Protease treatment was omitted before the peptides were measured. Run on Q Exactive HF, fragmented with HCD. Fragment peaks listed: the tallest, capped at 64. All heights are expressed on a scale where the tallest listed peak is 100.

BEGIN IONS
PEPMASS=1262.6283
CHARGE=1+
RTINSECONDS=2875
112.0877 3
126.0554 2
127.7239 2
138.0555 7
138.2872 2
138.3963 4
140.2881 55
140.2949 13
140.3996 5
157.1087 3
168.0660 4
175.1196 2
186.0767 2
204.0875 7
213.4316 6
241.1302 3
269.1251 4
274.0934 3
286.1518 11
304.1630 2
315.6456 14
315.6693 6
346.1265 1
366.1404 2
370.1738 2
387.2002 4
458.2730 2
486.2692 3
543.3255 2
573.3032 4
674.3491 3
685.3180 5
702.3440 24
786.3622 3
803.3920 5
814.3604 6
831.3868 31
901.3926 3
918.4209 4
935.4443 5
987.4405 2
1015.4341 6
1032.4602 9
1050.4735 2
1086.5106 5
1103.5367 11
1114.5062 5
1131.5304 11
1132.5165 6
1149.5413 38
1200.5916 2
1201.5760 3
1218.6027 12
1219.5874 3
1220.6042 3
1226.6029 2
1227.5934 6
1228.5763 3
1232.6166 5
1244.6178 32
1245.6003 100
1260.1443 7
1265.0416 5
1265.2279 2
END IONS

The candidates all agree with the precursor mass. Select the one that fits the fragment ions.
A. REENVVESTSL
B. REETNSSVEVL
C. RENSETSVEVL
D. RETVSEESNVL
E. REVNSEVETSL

Candidate D.

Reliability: confident
Ions assigned:
  112.0877 imm. R-NH3
  286.1518 b2
  346.1265 SEE internal
  387.2002 b3
  458.2730 a4
  486.2692 b4
  573.3032 b5
  674.3491 a6
  685.3180 b6-NH3
  702.3440 b6
  803.3920 a7
  814.3604 b7-NH3
  831.3868 b7
  901.3926 b8-NH3
  918.4209 b8
  1015.4341 b9-NH3
  1032.4602 b9
  1103.5367 a10
  1114.5062 b10-NH3
  1131.5304 b10
  1244.6178 parent-H2O
  1245.6003 parent-NH3